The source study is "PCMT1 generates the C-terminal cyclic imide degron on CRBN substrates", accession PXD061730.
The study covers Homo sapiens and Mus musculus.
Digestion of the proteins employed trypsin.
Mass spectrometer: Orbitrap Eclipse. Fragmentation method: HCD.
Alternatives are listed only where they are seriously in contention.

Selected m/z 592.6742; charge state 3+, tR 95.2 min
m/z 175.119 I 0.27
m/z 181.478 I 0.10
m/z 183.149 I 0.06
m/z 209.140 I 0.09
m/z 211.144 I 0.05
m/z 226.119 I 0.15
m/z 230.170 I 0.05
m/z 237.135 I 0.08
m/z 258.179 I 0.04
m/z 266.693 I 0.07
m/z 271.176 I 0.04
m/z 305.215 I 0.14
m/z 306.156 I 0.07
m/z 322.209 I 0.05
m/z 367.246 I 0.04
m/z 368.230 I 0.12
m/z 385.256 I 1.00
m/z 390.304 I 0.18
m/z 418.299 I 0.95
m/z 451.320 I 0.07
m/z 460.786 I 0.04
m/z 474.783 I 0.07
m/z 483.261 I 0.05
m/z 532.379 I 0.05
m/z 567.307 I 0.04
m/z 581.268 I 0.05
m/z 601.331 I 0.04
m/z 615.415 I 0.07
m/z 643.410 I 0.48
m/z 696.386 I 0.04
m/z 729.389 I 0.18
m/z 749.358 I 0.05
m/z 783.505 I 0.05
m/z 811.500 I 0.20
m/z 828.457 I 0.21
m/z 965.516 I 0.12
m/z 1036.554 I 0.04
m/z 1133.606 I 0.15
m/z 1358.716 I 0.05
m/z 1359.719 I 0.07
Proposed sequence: [TMTpro]-LPQPAHVQTDPLR
Chance of being right: 0.99
Not ruled out: none in contention
Modified residues: a TMTpro tag on the N-terminus; Elemental formula: C73[13C]7H131N21[15N]2O22; Calculated mass: 1775.0015 Da; Precursor mass error: -0.4 ppm; Explained intensity: 90%; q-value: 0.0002; Taxon: Mus musculus; Neutral mass: 1775.001 Da; Residues the ladder does not order: P2-Q3, T9-D10, P11-L12
Identified fragments: 175.119: y1, 385.256: y3, 601.331: y5, 729.389: y6, 828.457: y7, 965.516: y8, 483.261: y8^2, 1036.554: y9, 1133.606: y10, 567.307: y10^2, 1358.716: y12, 418.299: b1, 643.410: b3, 811.500: b5, 474.783: b6^2, 696.386: b10^2, 271.176: y2-17, 367.246: y3-18, 368.230: y3-17, 390.304: a1, 615.415: a3, 783.505: a5, 183.149: internal-PL-28, 209.140: internal-HV-28, 211.144: internal-PL, 226.119: internal-PQ, 237.135: internal-HV, 306.156: internal-PAH, 305.215: whole tag, 1359.719: y12 M+1